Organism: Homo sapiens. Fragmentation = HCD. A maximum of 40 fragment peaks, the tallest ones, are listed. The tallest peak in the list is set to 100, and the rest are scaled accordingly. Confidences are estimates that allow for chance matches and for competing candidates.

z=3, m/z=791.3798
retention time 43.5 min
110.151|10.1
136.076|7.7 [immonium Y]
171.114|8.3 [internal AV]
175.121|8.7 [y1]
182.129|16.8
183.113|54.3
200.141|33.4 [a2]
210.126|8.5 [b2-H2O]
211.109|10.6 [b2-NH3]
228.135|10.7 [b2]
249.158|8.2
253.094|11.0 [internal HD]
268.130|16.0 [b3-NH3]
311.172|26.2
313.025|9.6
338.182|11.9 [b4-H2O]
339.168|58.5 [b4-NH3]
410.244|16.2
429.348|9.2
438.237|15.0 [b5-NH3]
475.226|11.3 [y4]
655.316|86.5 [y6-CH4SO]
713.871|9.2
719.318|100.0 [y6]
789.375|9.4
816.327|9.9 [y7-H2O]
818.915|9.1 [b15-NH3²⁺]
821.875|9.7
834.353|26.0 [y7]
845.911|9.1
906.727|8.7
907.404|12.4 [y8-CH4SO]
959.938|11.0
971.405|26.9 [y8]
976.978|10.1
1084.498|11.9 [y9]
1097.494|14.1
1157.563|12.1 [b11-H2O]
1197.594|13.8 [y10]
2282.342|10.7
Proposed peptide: QVGAVYLGEEELLHDPM[Oxidation]GQDR
Posterior probability: 0.90
Backbone bonds with an ion: 8 of 20 | Taxon: Homo sapiens